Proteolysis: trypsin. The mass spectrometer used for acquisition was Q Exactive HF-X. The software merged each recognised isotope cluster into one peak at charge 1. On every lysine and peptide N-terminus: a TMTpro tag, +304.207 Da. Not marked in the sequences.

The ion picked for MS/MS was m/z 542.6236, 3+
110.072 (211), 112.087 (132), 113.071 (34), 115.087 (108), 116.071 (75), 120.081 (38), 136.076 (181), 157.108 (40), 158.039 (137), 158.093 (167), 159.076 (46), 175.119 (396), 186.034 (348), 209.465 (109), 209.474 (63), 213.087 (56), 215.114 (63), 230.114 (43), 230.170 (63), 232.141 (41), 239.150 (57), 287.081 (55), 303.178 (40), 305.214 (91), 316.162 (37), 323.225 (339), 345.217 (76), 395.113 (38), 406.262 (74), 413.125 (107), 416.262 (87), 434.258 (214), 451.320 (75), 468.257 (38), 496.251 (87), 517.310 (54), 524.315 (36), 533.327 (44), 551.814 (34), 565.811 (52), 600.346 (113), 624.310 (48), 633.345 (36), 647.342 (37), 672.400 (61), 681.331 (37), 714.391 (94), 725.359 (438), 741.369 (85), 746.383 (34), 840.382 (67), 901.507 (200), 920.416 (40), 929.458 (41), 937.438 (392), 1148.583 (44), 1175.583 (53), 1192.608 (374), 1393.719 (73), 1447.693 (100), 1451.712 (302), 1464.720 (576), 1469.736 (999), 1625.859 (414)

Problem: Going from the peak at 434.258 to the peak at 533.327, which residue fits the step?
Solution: Gap of 99.069 observed, consistent with residue mass 99.068 for valine (V).

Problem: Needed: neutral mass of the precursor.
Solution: From (m/z − 1.00728) × 3 we get 1624.849 Da.

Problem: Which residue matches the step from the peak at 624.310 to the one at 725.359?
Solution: The step is 101.049; threonine (T) has residue mass 101.048 and matches it.

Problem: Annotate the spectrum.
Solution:
y1 +R 175.119
y2 +G 232.141
y4 +YT 496.251
y5 +Q 624.310
y6 +T 725.359
y7 +D 840.382
y8 +P 937.438
y10 +VR 1192.608
b1 +E 434.258
b2 +V 533.327
b3^2 +R 345.217
b5 +PD 901.507
b7^2 +TQ 565.811
b8^2 +Y 647.342
y1-H2O 157.108
y1-NH3 158.093
y2-NH3 215.114
y3-NH3 316.162
y8-NH3 920.416
y10-NH3 1175.583
b3-NH3 672.400
a1 406.262
precursor 1625.859
int VRPD 468.257
immonium R-NH3 112.087
immonium Y 136.076
intact tag 305.214

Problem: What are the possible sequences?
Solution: EVRPDTQYTGR
Estimated probability: 0.99

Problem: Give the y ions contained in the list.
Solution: y1, y2, y4, y5, y6, y7, y8 and y10.

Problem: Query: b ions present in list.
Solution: b1, b2, b3, b5, b7 and b8.